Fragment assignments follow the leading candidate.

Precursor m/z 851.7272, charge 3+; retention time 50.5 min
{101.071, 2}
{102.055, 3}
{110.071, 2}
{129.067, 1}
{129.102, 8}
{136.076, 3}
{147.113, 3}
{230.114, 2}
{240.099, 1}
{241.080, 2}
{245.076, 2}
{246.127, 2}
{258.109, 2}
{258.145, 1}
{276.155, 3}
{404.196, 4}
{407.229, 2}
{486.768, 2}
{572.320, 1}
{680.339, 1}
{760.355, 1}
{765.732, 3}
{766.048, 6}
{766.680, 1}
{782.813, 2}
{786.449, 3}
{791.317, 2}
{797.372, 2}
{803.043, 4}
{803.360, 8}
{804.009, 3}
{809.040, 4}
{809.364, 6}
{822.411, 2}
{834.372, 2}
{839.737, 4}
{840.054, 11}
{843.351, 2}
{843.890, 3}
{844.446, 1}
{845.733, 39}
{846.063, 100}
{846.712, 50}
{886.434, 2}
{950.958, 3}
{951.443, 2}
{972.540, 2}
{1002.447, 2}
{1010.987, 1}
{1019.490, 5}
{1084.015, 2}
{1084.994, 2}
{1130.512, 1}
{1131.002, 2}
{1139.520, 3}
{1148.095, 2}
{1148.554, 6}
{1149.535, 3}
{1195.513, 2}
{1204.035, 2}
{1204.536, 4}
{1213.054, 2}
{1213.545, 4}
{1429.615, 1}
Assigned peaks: 147.11: y1, 276.16: y2, 786.45: y6, 972.54: y7, 486.77: y7 2+, 822.41: y12 2+, 886.43: y13 2+, 950.96: y14 2+, 1019.49: y15 2+, 1084.02: y16 2+, 1148.55: y17 2+, 1213.05: y18 2+, 809.04: y18 3+, 258.11: b2, 1195.51: b9, 791.32: b12 2+, 1139.52: b17 2+, 1204.04: b18 2+, 129.10: y1-H2O, 258.15: y2-H2O, 1010.99: y15-NH3 2+, 1204.54: y18-NH3 2+, 240.10: b2-H2O, 241.08: b2-NH3, 782.81: b12-NH3 2+, 1002.45: b15-NH3 2+, 1130.51: b17-H2O 2+, 1131.00: b17-NH3 2+, 101.07: a1, 230.11: a2, 845.73: parent-H2O 3+, 846.06: parent-NH3 3+, 102.06: imm(E), 110.07: imm(H)
Leading candidate: QEEEHEQREEQEWPRKEEK - high
Chemical formula: C106H161N33O41 | Error: +2.7 ppm | Observed mass: 2552.160 Da | Order not shown by the fragments: R8-E9, E10-E12, P14-E17

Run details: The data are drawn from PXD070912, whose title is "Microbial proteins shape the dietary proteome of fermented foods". Metaproteomic survey of 17 fermented foods, each analysed in triplicate, to measure how much microbial protein contributes to the food proteome. This subset holds three tempeh runs. Sample conditions: material: tempeh; extract: SDS lysate, S-Trap tryptic peptides. Proteolytic enzyme: trypsin. Acquisition details: instrument Orbitrap Exploris 480, fragmentation HCD.